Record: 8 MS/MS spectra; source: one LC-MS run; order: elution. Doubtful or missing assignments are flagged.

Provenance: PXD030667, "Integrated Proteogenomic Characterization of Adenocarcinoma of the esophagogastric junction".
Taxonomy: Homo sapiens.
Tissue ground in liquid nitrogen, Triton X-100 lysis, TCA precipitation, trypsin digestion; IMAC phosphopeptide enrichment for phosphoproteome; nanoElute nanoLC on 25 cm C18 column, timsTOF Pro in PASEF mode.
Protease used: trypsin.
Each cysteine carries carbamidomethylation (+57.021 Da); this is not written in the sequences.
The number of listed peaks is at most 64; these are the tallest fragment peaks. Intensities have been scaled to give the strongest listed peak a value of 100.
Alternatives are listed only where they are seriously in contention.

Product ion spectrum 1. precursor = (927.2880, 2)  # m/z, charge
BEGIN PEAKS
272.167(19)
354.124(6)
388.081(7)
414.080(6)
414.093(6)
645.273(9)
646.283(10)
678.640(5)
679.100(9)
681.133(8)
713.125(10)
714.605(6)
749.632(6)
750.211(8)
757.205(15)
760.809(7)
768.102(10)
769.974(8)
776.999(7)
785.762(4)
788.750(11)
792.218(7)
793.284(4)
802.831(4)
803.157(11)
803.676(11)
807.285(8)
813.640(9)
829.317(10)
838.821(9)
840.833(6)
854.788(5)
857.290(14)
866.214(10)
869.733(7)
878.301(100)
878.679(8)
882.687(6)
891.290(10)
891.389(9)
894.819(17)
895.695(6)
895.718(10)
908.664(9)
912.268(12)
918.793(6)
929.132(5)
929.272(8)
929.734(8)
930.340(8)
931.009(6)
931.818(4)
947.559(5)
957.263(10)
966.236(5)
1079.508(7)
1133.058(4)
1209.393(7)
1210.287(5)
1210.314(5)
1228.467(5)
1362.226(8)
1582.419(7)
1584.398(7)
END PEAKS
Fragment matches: no ion series assigned
Possible sequences: none found

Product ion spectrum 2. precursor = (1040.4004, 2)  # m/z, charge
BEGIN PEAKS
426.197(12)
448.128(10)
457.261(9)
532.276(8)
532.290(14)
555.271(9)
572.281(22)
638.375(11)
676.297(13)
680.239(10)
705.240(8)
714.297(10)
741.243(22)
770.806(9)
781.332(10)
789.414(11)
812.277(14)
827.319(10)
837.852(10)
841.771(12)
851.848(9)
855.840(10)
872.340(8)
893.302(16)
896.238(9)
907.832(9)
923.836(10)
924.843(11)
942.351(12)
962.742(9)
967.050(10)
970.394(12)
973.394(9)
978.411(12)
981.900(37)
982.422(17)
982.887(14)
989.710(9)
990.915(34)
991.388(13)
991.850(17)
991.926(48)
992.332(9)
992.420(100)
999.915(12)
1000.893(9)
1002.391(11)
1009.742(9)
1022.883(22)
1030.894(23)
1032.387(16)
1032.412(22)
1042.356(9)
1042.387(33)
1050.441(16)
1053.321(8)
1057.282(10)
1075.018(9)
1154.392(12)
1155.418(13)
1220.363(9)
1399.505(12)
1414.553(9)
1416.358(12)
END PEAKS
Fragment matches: no ion series assigned
Possible sequences: none found

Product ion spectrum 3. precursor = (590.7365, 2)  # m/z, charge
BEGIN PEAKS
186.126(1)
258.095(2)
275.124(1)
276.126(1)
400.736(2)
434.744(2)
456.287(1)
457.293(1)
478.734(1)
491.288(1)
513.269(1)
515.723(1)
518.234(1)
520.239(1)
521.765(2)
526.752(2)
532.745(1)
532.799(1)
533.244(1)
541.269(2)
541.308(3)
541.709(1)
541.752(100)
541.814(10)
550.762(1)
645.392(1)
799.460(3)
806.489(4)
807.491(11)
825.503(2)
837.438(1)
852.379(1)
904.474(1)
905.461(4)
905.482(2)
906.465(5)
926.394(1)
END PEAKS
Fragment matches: y(4)+ at 533.24
Possible sequences:
- [Acetyl]-M[Oxidation]IGCGACEPK (low, 40%)

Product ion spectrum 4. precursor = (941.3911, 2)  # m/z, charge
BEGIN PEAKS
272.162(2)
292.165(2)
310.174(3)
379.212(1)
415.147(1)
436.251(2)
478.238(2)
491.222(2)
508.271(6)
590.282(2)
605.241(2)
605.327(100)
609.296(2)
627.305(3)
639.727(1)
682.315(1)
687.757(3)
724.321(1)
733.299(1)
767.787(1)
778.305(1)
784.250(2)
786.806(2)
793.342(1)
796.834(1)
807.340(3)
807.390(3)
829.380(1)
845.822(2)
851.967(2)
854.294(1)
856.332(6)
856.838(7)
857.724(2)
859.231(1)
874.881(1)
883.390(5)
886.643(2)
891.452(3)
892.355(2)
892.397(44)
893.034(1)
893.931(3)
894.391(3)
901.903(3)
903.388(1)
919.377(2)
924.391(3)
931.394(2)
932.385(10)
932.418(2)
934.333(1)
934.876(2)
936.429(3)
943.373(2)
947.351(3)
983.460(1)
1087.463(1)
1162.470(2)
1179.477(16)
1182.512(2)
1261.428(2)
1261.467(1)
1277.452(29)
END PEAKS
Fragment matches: no ion series assigned
Possible sequences: not identified

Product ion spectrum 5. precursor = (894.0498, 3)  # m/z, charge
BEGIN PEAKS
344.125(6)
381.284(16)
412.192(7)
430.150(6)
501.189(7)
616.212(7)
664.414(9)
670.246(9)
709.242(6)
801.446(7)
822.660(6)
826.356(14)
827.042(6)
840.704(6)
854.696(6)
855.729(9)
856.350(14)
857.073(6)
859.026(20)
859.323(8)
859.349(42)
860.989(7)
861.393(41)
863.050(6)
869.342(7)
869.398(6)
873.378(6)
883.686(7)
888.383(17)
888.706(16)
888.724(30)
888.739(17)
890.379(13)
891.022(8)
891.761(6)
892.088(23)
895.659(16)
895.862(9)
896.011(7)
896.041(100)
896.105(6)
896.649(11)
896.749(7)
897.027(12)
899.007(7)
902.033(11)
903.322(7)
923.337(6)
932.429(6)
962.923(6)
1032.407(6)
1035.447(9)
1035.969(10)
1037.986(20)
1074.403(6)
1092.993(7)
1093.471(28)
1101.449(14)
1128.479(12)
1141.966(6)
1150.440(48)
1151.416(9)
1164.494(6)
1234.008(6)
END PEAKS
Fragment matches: no ion series assigned
Possible sequences: unidentified

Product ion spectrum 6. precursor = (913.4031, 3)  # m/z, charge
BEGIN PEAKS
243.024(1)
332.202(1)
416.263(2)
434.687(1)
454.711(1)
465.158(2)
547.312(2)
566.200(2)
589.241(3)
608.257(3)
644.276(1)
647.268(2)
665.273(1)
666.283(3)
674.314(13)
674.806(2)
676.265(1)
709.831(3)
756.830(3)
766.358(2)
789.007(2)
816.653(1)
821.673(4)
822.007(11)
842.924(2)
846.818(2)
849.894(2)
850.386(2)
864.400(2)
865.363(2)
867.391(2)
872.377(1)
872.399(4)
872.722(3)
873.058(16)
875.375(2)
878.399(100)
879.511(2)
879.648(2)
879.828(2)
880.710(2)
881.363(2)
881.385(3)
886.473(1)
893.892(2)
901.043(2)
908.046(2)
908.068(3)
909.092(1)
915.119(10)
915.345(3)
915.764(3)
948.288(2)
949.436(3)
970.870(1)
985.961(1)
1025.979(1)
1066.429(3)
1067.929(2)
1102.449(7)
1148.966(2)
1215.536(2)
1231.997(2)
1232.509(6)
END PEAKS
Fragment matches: no ion series assigned
Possible sequences: no reliable match

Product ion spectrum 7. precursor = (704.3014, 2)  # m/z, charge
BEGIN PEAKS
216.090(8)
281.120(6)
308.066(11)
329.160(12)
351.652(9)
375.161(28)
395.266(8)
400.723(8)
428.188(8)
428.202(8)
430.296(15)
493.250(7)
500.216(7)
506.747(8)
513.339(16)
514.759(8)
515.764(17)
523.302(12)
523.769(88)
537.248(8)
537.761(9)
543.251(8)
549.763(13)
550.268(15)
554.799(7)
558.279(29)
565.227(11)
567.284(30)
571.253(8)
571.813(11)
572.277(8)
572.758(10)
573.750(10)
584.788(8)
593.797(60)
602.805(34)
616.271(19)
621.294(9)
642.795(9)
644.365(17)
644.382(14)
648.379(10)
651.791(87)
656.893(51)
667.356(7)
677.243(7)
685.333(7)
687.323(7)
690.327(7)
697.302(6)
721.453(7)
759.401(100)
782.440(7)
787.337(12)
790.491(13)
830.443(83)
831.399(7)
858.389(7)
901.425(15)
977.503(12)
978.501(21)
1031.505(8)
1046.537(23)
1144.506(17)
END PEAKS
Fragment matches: no ion series assigned
Possible sequences: unassigned

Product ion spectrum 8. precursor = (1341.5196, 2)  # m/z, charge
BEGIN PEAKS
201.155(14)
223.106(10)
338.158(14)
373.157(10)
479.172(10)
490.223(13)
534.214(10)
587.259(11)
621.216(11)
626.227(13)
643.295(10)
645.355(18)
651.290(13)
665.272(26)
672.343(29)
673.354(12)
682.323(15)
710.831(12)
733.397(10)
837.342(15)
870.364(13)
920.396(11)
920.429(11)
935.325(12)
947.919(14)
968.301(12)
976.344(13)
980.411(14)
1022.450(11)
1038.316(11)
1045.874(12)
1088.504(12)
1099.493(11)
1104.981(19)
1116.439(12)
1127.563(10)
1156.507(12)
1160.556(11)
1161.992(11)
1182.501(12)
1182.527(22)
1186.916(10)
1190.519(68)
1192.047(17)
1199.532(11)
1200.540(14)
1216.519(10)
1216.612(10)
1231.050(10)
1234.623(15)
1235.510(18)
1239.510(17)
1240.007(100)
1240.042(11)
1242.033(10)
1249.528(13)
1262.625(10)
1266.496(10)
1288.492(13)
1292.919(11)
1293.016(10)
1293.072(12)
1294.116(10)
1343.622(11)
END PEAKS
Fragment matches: no ion series assigned
Possible sequences: unidentified